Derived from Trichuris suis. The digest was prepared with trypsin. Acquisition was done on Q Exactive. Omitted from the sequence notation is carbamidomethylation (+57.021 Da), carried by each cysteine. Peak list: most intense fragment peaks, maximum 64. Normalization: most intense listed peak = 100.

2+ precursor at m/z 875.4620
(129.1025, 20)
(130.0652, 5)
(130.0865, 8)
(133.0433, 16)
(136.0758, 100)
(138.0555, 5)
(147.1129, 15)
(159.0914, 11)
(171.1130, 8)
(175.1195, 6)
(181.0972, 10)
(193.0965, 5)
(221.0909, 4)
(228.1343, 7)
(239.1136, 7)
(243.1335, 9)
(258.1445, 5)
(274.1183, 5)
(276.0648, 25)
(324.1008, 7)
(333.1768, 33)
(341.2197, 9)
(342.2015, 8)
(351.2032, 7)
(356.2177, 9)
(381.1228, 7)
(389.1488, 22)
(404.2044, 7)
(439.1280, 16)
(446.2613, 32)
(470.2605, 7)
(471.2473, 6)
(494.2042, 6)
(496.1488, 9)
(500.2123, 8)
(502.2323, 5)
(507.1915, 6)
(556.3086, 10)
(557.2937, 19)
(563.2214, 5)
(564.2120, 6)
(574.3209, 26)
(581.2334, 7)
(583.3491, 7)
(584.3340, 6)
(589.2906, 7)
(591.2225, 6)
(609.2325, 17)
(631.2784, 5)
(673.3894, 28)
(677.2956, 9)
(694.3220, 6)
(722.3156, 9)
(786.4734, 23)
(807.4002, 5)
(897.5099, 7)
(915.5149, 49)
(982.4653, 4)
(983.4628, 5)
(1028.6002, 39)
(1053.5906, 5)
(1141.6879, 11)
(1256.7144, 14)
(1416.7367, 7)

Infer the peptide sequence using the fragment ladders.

Precursor record: m/z 875.4620 | charge 2+ | neutral mass 1748.909 Da.

Series: y; read from: C-terminus; start: water plus a proton (19.018):
y1 147.1129: +128.0951 = K
y(n) 333.1768: +186.0639 = a gap that fits W, or A + D, or E + G (order open)
y(n) 446.2613: +113.0845 = L/I
y(n) 574.3209: +128.0596 = Q
y(n) 673.3894: +99.0685 = V
y(n) 786.4734: +113.0840 = L/I
y(n) 915.5149: +129.0415 = E
y(n) 1028.6002: +113.0853 = L/I
y(n) 1141.6879: +113.0877 = L/I
y(n) 1256.7144: +115.0265 = D
y(n) 1416.7367: +160.0223 = C(+57.02)
Last y ion to MH+: 333.18 = residues left unassigned

Beginning at a proton (1.007), read the b ions from the N-terminus:
b2 171.1130: +170.1057 = a gap that fits A + V, or G + L/I (order open)
b4 494.2042: +323.0912 = a gap that fits C(+57.02) + Y (order open)
b5 609.2325: +115.0283 = D
b6 722.3156: +113.0831 = L/I

Across the two ladders, b 171.1130 to the complement of y 1416.7367: 163.07 = Y

Combined: (170.1057 Da)YCDLLELVQL(186.0639 Da)K. These steps give only the mass of each gap. L = Leu or Ile.

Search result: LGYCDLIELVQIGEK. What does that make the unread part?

- LG: calculated 170.106, observed 170.1057
- GE: calculated 186.064, observed 186.0639
Peptide mass: 1748.902 Da (calculated).

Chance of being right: 99%
Peak annotations: y1-H2O 129.1025 | y1-NH3 130.0865 | Imm-C(cam) 133.0433 | Imm-Y 136.0758 | y1 147.1129 | b2 171.1130 | int. GY-CO 193.0965 | int. GY 221.0909 | int. VQ 228.1343 | int. IE 243.1335 | y2-H2O 258.1445 | int. CD 276.0648 | int. YC 324.1008 | y3 333.1768 | int. LVQ 341.2197 | int. DLI 342.2015 | int. LIE 356.2177 | int. GYC 381.1228 | int. CDL 389.1488 | int. YCD 439.1280 | y4 446.2613 | int. ELVQ 470.2605 | int. DLIE 471.2473 | b4 494.2042 | int. GYCD 496.1488 | int. CDLI 502.2323 | y5-H2O 556.3086 | y5-NH3 557.2937 | y5 574.3209 | b5-H2O 591.2225 | b5 609.2325 | y6 673.3894 | a6 694.3220 | b6 722.3156 | y7 786.4734 | y8-H2O 897.5099 | y8 915.5149 | y9 1028.6002 | y10 1141.6879 | y11 1256.7144 | y12 1416.7367